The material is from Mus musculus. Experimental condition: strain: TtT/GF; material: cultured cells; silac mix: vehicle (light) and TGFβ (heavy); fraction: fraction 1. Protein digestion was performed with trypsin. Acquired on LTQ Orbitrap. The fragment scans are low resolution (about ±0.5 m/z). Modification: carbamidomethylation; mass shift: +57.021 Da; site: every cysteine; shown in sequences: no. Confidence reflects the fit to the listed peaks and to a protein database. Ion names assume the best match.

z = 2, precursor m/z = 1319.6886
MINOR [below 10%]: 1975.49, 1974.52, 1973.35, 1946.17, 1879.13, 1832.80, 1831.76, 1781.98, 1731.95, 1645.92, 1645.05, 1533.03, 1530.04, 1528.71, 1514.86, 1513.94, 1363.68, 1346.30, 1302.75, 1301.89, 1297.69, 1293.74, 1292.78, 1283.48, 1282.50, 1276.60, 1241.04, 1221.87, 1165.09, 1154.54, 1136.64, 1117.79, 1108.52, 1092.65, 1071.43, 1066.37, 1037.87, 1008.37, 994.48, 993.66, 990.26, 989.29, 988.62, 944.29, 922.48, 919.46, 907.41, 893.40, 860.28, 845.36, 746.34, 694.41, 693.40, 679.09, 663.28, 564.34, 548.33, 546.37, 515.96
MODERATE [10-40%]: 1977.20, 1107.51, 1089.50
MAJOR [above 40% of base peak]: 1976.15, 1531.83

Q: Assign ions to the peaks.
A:
  546.37 b5-H2O
  564.34 b5
  663.28 b6
  694.41 y6
  907.41 b8
  922.48 y8
  988.62 y19 2+
  993.66 y9
  1089.50 b10-H2O
  1092.65 y10
  1107.51 b10
  1108.52 b10 M+1
  1221.87 y11
  1292.78 y12
  1363.68 y13
  1514.86 y15-NH3
  1528.71 b15-H2O
  1531.83 y15
  1533.03 y15 M+1
  1645.05 y16
  1731.95 y17
  1831.76 b18
  1832.80 b18 M+1
  1879.13 y18
  1976.15 y19
  1977.20 y19 M+1

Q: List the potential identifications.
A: YAVDDVPFSIPAAAEVADLSNIINK(+6) (secure)